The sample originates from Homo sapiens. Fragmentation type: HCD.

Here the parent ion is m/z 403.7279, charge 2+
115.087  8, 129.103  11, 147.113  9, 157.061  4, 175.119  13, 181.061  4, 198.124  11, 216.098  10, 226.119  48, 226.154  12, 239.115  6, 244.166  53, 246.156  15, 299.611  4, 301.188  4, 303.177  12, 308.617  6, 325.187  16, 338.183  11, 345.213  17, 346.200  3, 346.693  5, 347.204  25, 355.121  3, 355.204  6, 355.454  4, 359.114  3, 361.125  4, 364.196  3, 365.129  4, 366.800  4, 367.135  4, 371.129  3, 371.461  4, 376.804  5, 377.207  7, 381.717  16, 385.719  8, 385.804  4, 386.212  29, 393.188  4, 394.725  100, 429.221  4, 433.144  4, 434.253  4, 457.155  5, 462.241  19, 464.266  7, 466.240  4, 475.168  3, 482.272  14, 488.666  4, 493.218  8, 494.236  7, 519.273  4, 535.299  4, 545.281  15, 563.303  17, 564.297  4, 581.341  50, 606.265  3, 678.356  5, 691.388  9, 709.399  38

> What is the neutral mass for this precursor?
805.441 Da, the result of (m/z minus 1.00728) times 2.

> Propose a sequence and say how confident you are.
PQVHTPK (99%)

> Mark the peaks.
147.113 is y1, 244.166 is y2, 345.213 is y3, 482.272 is y4, 581.341 is y5, 709.399 is y6, 355.204 is y6^2+, 226.119 is b2, 325.187 is b3, 129.103 is y1-H2O, 226.154 is y2-H2O, 464.266 is y4-H2O, 691.388 is y6-H2O, 346.200 is y6-H2O^2+, 346.693 is y6-NH3^2+, 545.281 is b5-H2O, 198.124 is a2, 394.725 is precursor-H2O^2+, 239.115 is internal HT, 338.183 is internal VHT, 466.240 is internal QVHT

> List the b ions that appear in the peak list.
b2 and b3.